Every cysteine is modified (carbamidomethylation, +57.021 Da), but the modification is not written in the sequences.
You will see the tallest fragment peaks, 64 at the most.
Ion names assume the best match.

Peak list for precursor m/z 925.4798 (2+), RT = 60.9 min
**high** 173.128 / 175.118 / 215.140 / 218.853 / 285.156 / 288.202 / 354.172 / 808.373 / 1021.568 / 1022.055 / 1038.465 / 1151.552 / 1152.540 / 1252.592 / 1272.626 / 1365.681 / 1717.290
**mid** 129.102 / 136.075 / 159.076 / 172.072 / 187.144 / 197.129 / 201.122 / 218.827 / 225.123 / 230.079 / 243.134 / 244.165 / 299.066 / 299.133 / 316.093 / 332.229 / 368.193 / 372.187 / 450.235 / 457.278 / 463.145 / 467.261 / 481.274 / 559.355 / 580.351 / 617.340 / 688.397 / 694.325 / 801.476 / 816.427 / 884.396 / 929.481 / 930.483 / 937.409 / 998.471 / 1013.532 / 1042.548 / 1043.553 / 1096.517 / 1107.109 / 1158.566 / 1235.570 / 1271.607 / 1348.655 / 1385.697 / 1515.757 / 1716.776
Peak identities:
175.12	y1
694.33	y6
808.37	y7
937.41	y8
1038.47	y9
1151.55	y10
1252.59	y11
1365.68	y12
201.12	b2
372.19	b4
1235.57	y11-NH3
1348.66	y12-NH3
354.17	b4-H2O
467.26	b5-H2O
580.35	b6-H2O
173.13	a2
172.07	int NG
187.14	int LT-CO
197.13	int LT-H2O
215.14	int LT
285.16	int NGL
Ranking: {"TVNGLLTITENNNGFSR": 0.90}
Modified residues: none; Mass error: +6.5 ppm; Share of listed intensity explained: 49%; Bond coverage: 10 of 16; From protein: GH07286p (Dmel\CG13850, Q9VD14); Protein positions: 96-112; Protein's organism: Drosophila melanogaster; Measured neutral mass: 1848.945 Da; Order not fixed by the main ion series: T1-V2, N3-G4, N12-S16

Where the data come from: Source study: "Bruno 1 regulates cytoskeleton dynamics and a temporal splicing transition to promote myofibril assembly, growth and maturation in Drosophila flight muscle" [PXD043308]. The sample comes from Drosophila melanogaster. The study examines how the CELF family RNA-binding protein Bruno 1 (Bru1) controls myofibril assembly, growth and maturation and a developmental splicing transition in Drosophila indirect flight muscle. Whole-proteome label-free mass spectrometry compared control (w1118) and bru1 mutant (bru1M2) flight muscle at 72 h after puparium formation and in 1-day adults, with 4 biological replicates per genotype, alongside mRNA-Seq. Enzymatic digestion was performed using trypsin. Mass spectrometer Q Exactive HF, fragmentation HCD.